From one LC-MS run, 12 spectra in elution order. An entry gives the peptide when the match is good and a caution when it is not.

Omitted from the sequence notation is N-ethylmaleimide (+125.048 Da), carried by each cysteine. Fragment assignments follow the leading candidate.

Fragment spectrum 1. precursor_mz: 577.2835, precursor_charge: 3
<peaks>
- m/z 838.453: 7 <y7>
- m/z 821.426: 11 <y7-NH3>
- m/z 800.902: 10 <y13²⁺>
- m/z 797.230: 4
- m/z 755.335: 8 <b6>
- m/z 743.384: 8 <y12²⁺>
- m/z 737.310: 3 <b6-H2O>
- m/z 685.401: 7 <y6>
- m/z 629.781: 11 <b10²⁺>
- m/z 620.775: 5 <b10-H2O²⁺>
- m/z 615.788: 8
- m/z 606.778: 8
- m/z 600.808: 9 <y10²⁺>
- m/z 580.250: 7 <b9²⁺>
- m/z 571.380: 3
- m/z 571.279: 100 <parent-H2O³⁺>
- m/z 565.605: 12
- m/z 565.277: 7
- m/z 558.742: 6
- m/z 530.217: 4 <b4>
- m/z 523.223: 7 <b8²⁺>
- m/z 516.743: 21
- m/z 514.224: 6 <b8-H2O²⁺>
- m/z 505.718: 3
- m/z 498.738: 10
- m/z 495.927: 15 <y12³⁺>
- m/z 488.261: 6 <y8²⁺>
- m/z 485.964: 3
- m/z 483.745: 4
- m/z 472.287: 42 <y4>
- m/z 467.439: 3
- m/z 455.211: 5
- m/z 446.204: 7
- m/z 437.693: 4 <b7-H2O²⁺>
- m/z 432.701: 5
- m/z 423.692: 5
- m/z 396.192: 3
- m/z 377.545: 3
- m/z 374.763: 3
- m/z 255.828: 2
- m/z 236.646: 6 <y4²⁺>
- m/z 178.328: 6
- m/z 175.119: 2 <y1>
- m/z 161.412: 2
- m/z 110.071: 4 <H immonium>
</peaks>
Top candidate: EDERPQHH[Oxidation]NVPLSR [favoured, 75%]

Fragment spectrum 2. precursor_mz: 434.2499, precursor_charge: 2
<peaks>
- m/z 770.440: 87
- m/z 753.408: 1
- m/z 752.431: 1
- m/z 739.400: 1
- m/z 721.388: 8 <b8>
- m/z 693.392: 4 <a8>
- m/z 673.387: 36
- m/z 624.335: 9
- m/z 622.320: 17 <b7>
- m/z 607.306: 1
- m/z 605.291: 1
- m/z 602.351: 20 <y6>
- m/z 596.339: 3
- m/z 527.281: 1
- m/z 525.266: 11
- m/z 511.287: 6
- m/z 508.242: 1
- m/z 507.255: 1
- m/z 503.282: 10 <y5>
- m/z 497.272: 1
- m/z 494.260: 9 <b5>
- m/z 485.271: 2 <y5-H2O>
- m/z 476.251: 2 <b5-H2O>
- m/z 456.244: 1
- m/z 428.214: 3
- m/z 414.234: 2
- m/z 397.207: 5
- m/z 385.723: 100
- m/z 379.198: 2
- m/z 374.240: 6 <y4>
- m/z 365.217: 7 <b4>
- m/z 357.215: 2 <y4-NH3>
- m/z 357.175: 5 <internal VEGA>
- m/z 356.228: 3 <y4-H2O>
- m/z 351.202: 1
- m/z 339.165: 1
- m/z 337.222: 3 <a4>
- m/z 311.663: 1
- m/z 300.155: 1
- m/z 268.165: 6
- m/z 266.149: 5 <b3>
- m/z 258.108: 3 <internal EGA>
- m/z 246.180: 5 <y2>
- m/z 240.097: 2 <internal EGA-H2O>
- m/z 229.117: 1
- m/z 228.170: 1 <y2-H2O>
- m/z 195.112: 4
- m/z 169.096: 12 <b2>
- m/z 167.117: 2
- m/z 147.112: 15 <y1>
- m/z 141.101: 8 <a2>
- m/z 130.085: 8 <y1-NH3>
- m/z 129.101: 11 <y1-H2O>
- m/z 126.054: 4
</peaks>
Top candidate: S[Dehydrated]VPVEGAVK [probable, 85%]
Modifications: dehydration on S1 | Elemental formula: C39H66N10O12 | Monoisotopic mass: 866.4862 Da | Protein match: Proteophosphoglycan ppg4 (FGENESH: predicted gene_5.255, A0A0K3CAU0) | Taxon: Rhodotorula toruloides

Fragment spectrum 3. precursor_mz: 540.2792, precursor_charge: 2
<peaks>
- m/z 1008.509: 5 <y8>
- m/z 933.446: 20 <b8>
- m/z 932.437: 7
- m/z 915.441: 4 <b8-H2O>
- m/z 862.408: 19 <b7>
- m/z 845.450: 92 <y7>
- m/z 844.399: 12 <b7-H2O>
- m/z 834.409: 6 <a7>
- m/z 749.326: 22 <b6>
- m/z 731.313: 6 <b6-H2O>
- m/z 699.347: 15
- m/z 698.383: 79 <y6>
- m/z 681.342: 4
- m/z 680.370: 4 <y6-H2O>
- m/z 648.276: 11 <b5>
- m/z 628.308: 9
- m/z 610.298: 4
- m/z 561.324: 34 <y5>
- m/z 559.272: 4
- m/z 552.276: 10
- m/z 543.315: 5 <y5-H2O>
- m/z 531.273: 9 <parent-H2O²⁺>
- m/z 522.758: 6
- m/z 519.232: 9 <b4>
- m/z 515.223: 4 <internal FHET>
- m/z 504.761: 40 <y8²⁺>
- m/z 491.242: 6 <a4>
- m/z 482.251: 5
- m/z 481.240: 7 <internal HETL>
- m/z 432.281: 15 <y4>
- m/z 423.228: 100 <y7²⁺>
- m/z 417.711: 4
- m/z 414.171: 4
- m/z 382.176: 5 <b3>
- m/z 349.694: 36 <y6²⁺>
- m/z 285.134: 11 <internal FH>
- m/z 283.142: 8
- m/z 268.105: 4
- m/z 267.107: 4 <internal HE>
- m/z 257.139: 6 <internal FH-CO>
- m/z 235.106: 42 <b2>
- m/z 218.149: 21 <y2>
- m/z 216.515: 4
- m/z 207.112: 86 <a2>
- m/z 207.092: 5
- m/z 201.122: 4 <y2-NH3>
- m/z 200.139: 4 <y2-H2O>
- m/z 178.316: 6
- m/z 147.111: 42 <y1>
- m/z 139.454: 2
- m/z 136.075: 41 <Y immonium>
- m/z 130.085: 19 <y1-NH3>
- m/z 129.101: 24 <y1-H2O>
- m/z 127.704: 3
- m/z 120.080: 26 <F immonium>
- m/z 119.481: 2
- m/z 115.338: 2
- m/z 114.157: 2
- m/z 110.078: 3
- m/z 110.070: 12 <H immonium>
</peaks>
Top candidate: AYFHETLAK [secure, 99%]
Modifications: none | Elemental formula: C51H74N12O14 | Monoisotopic mass: 1078.5447 Da

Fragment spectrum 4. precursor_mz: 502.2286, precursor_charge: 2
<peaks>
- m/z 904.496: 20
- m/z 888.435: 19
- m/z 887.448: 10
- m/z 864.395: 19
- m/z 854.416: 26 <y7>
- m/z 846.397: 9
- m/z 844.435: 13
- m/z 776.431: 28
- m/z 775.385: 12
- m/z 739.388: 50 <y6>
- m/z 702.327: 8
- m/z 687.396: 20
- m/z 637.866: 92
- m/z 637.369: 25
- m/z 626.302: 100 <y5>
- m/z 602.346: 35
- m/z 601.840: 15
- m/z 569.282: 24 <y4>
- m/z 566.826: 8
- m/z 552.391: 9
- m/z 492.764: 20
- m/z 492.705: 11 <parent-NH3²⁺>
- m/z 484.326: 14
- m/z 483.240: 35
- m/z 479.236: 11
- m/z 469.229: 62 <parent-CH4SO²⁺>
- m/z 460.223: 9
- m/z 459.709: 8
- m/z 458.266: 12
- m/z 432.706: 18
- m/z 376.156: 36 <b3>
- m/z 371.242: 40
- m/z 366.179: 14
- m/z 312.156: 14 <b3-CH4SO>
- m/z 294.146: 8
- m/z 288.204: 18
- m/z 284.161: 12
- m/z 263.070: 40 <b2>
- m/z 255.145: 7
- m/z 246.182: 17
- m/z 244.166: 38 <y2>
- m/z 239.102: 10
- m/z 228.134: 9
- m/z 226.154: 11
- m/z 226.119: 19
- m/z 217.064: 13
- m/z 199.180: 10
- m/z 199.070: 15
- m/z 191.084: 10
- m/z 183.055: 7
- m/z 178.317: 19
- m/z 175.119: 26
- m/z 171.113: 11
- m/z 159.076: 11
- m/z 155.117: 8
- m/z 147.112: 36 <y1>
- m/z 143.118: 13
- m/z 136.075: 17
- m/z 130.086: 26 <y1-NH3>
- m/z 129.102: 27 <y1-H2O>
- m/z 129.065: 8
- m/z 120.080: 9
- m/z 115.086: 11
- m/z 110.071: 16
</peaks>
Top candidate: M[Oxidation]DLGPCPK at M+2 [secure, 99%]
Modifications: oxidation on M1 | Elemental formula: C42H68N10O14S2 | Monoisotopic mass: 1000.4358 Da

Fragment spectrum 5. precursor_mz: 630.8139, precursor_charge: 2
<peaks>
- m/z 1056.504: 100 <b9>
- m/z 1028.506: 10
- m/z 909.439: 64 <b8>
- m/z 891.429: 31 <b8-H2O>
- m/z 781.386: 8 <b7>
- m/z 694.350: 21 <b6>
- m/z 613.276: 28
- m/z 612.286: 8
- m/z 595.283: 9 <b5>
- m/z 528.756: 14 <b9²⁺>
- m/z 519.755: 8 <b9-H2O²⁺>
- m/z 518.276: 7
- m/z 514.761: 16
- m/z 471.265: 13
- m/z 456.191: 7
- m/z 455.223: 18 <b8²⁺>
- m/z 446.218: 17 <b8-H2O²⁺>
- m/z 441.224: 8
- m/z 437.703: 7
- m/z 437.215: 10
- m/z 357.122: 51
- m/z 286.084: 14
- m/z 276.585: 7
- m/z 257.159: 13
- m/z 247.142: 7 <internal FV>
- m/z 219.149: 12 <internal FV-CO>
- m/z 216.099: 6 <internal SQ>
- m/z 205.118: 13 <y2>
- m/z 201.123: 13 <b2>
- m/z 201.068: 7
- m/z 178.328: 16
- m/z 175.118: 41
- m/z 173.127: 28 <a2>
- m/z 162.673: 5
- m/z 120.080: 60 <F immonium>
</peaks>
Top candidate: TVQEHVSQFVS [secure, 99%]
Modifications: none | Elemental formula: C55H85N15O19 | Monoisotopic mass: 1259.6146 Da

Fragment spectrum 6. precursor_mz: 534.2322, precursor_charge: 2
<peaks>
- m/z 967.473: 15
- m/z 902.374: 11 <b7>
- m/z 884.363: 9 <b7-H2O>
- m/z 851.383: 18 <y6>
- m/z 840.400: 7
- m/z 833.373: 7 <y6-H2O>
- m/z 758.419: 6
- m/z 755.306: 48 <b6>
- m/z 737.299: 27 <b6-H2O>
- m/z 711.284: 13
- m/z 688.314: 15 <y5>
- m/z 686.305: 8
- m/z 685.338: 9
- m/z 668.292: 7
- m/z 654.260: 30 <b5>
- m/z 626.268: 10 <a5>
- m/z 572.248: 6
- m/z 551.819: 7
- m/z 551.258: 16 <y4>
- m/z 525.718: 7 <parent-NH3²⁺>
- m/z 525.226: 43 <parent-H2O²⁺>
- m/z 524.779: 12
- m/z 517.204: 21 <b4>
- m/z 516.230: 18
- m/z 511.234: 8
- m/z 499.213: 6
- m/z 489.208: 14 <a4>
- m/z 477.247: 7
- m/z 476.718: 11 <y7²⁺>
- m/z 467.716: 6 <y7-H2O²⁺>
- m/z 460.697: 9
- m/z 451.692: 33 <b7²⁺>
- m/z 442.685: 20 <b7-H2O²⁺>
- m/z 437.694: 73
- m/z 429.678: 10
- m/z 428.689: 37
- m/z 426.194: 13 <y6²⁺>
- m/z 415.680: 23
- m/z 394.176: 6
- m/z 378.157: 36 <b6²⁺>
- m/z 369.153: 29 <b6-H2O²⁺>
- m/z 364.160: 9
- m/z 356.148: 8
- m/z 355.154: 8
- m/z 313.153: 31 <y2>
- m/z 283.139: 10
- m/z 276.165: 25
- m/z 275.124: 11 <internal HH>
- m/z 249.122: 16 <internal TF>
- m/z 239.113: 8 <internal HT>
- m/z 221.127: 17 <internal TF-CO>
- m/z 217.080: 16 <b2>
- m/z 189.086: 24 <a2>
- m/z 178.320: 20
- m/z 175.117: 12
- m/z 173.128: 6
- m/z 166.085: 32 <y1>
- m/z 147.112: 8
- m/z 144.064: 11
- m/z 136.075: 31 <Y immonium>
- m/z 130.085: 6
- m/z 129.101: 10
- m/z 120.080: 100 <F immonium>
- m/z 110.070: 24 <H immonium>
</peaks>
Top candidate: DTYHHTFF [secure, 99%]
Modifications: none | Elemental formula: C51H62N12O14 | Monoisotopic mass: 1066.4508 Da

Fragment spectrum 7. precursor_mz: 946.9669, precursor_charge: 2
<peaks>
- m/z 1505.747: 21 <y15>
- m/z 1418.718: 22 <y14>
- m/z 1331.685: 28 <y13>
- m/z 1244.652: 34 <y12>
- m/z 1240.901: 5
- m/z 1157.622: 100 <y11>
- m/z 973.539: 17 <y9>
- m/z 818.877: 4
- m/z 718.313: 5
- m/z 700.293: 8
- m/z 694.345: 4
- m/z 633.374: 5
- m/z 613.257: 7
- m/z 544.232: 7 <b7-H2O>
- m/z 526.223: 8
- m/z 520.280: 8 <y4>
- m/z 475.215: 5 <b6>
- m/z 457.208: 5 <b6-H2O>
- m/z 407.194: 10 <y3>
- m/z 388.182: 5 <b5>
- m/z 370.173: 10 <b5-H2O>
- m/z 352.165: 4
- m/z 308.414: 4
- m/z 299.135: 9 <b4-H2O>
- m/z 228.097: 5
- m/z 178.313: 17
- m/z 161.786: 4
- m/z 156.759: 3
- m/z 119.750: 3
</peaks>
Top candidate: AASSASSSSPSPAATLLMEK [probable, 90%]
Modifications: none | Elemental formula: C78H133N21O31S | Monoisotopic mass: 1891.9197 Da

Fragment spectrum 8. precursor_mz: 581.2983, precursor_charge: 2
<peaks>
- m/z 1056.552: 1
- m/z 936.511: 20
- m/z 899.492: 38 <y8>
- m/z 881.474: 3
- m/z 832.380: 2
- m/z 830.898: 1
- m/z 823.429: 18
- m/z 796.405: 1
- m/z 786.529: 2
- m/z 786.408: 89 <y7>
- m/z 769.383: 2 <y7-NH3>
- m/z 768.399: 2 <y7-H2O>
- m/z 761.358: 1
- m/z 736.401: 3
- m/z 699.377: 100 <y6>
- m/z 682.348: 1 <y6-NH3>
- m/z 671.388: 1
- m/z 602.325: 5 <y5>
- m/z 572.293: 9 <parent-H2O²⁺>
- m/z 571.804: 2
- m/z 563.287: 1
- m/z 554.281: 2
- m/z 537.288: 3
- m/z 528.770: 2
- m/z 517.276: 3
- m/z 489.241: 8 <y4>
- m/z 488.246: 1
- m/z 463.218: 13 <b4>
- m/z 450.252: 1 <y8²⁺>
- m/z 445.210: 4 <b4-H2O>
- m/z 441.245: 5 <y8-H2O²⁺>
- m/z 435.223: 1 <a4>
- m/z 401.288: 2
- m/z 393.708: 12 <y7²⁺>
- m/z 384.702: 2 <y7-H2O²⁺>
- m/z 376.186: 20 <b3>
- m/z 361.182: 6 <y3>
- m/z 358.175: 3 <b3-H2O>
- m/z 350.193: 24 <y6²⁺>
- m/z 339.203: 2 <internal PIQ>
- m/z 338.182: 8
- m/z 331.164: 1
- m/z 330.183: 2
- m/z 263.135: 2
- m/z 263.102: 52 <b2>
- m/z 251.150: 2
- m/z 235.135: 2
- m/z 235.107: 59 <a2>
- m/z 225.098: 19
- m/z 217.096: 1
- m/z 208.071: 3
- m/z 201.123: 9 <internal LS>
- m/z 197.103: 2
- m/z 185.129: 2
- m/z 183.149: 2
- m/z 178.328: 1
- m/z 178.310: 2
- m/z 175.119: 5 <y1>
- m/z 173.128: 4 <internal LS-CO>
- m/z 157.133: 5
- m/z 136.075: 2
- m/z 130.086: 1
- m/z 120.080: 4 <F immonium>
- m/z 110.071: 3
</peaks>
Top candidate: DFLSPIQGER [secure, 99%]
Modifications: none | Elemental formula: C51H80N14O17 | Monoisotopic mass: 1160.5826 Da

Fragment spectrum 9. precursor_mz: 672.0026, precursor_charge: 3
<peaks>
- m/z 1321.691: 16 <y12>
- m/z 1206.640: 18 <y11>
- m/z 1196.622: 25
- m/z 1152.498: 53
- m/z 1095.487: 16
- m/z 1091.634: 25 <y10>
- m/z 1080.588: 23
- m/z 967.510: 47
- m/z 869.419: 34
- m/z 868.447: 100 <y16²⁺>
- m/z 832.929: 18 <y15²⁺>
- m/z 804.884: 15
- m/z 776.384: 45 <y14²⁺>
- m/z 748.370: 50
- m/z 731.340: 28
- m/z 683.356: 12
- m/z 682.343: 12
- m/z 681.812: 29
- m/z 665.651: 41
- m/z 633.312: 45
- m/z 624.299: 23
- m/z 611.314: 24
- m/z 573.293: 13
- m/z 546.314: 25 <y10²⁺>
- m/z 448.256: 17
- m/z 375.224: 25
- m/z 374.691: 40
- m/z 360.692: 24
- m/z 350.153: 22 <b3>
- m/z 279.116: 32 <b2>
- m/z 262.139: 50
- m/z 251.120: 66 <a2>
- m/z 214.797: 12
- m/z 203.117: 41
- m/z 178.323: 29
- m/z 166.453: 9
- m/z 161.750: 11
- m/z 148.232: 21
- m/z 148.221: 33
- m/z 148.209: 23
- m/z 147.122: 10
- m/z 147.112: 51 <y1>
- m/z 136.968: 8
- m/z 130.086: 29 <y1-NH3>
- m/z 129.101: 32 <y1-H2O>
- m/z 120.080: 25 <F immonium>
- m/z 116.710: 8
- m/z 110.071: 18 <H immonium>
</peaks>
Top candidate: FMALTEDDPELAHQVAVK [probable, 90%]
Modifications: none | Elemental formula: C89H140N22O29S | Monoisotopic mass: 2012.9877 Da

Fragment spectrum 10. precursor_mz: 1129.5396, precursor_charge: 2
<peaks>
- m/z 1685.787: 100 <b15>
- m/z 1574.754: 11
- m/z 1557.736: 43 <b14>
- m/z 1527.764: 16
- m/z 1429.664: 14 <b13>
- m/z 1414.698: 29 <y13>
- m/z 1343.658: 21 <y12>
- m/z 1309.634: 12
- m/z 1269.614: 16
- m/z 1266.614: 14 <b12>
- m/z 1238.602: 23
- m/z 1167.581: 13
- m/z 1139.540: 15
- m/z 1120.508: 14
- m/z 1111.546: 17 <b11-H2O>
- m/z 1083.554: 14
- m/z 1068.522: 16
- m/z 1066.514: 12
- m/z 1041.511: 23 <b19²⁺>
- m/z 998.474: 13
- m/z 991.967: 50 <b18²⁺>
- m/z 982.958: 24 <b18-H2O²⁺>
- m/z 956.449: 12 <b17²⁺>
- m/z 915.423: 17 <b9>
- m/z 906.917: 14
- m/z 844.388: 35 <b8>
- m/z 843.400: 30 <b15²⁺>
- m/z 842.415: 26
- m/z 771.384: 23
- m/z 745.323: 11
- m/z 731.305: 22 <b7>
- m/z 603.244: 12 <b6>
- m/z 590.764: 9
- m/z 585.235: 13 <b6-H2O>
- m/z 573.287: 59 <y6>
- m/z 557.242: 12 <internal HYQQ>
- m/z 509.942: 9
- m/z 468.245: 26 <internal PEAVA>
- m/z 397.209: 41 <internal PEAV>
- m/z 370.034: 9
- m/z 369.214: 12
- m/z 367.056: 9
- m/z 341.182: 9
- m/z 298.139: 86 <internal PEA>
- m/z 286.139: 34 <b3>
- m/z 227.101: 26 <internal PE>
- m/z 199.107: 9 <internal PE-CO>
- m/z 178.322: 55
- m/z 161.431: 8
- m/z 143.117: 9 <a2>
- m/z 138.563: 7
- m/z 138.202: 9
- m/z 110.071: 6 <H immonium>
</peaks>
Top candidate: VADMGEQLATIHYQQPEAVAS [secure, 99%]
Modifications: none | Elemental formula: C97H152N26O34S | Monoisotopic mass: 2257.0685 Da | Protein match: Dolichyl-diphosphooligosaccharide--protein glycosyltransferase subunit 1 (FGENESH: predicted gene_3.69, A0A0K3CAT3) | Taxon: Rhodotorula toruloides

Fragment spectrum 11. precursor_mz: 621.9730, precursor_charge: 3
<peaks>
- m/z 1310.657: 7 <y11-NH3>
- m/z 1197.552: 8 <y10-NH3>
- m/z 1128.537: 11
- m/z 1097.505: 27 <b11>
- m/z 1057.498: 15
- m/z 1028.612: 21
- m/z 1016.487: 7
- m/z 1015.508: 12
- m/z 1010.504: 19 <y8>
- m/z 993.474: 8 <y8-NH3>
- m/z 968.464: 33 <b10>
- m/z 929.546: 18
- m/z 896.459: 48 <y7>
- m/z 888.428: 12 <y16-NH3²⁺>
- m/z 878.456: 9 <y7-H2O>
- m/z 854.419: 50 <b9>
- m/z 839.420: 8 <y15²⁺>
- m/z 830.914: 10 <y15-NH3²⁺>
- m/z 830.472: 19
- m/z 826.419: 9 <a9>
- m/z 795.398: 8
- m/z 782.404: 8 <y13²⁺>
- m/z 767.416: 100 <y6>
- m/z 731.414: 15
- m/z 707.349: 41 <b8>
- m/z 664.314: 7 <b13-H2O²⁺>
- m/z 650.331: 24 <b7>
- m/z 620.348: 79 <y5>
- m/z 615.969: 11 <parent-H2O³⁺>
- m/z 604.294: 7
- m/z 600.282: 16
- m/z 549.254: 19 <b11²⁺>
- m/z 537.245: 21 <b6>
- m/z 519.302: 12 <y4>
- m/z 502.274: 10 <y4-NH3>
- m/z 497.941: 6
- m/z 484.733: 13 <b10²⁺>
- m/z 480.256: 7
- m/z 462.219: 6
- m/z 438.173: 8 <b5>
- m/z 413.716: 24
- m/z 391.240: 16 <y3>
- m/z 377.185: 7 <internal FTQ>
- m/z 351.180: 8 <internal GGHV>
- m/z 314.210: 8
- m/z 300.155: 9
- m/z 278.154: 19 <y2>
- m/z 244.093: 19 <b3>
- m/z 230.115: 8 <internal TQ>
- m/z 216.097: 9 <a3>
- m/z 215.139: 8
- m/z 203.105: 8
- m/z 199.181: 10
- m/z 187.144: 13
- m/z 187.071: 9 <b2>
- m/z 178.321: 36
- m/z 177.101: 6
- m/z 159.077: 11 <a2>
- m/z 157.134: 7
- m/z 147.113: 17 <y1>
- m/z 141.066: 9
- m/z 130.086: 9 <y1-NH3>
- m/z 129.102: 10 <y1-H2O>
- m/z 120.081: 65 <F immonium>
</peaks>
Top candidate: AN[Deamidated]GGHVLGFNEFTQLMK [secure, 98%]
Modifications: deamidation on N2 | Elemental formula: C83H126N22O25S | Monoisotopic mass: 1862.8985 Da

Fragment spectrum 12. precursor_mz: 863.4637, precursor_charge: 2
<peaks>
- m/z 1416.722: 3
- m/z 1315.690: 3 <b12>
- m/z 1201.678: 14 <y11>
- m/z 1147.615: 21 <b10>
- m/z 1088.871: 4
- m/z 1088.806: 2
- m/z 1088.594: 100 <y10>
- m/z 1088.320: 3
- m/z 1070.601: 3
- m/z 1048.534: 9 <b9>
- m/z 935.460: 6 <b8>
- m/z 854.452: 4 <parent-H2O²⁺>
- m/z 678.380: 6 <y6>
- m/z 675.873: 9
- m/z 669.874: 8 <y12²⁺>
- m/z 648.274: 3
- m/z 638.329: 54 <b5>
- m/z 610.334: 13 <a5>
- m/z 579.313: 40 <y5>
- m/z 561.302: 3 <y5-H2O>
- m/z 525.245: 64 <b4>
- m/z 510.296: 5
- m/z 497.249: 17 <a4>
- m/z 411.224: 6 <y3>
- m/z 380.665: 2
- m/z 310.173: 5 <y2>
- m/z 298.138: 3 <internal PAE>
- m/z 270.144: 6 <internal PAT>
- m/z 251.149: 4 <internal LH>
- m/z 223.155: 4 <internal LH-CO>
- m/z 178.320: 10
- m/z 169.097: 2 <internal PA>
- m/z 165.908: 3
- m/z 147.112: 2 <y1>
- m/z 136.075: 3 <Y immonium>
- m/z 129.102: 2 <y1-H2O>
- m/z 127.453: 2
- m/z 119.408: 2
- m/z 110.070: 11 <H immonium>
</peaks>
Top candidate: [Glu->pyro-Glu]-EYLHLPAEIVPATYK [favoured, 70%]

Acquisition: Species listed for the study: Yarrowia lipolytica and Rhodotorula toruloides. Conditions of this sample: strain: IFO0880; material: cells; method: label-free data-dependent acquisition, Orbitrap Fusion Lumos. Digested with trypsin. Fragmentation was done with HCD.